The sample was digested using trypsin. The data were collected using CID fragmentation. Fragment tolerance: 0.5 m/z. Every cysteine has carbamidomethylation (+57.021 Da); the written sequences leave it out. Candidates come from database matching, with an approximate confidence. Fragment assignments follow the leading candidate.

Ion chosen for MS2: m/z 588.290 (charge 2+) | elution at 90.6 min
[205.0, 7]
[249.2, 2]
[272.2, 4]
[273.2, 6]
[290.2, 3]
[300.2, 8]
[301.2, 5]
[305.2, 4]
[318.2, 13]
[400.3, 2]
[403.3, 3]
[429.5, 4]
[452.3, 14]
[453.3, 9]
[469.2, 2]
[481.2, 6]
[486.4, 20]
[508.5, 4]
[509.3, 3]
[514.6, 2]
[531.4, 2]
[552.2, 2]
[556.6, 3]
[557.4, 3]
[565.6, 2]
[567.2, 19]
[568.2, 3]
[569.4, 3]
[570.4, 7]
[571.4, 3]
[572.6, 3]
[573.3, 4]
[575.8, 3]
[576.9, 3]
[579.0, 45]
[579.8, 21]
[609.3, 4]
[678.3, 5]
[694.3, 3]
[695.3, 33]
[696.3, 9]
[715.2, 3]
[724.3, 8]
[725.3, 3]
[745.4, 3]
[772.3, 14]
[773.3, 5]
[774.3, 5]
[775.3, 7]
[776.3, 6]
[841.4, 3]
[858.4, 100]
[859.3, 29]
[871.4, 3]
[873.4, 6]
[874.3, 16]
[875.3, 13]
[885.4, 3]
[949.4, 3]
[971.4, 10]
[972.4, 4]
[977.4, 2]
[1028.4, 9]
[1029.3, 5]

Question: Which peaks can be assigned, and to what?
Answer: 305.2 (y3), 452.3 (y4), 567.2 (y5), 695.3 (y6), 858.4 (y7), 971.4 (y8), 486.4 (y8²⁺), 1028.4 (y9), 205.0 (b2), 318.2 (b3), 481.2 (b4), 609.3 (b5), 724.3 (b6), 871.4 (b7), 678.3 (y6-NH3), 300.2 (b3-H2O), 290.2 (a3), 579.0 (p-H2O²⁺), 568.2 (y5+i), 696.3 (y6+i), 725.3 (b6+i), 859.3 (y7+i), 972.4 (y8+i)

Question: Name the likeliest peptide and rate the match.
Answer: FGIYQDFGTK 99%

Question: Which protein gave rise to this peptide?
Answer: Alpha-galactosidase (A0A8W8JIN1), residues 207 to 216; the same sequence is also encoded elsewhere (other genes: 4).

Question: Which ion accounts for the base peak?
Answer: Peak at m/z 858.4, assigned y7: the last 7 residues (YQDFGTK), charge 1+.

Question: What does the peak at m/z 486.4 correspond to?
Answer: At m/z 486.4: y8²⁺, corresponding to the last 8 residues (IYQDFGTK), charge 2+.